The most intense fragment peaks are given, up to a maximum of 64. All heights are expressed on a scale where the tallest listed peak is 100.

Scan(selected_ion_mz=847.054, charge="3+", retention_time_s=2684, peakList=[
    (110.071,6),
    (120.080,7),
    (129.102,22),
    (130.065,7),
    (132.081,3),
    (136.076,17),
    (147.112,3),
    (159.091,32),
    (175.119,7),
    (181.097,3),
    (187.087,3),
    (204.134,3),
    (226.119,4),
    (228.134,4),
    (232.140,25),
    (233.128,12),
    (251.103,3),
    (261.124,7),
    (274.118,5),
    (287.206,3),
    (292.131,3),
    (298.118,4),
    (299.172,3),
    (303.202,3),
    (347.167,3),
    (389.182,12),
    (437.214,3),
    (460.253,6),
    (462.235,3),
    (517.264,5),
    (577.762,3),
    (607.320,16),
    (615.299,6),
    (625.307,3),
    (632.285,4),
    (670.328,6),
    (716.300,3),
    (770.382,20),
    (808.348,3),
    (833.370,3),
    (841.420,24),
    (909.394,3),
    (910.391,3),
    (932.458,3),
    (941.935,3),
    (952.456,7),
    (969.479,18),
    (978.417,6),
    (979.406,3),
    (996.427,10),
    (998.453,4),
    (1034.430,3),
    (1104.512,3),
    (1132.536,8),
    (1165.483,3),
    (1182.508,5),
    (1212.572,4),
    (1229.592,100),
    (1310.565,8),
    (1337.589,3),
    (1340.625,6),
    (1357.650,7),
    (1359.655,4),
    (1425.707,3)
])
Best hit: TSKAEDYNSWQPYQAYFLDGR - 99%
Formula: C115H159N29O37
Theoretical neutral mass: 2538.1452 Da
Matched intensity: 79%
Bonds covered: 15 of 20
Observed mass: 2538.140 Da
Residues the ladder does not order: T1-E5, Y7-N8
Assignments: 120.080 F immonium | 136.076 Y immonium | 159.091 W immonium | 175.119 y1 | 226.119 int. QP | 232.140 y2 | 233.128 int. PY-28 | 261.124 int. PY | 274.118 int. SW | 292.131 int. YQ | 299.172 b3-18 | 347.167 y3 | 389.182 int. QPY | 460.253 y4 | 517.264 b5 | 607.320 y5 | 615.299 y10(2+) | 632.285 b6 | 670.328 y11-18(2+) | 770.382 y6 | 841.420 y7 | 909.394 b8 | 910.391 b8 M+1 | 952.456 y8-17 | 969.479 y8 | 978.417 b9-18 | 979.406 b9-17 | 996.427 b9 | 1132.536 y9 | 1165.483 b10-17 | 1182.508 b10 | 1212.572 y10-17 | 1229.592 y10 | 1310.565 b11 | 1340.625 y11-17 | 1357.650 y11

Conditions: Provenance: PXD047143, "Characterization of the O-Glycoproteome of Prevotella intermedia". Species of origin: Prevotella intermedia ATCC 25611 = DSM 20706. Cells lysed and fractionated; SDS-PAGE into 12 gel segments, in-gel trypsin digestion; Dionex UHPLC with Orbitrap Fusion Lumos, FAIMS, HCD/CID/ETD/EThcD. Sample conditions: strain: ATCC 25611. Peptides were generated by digestion with trypsin. Instrument: Orbitrap Fusion Lumos.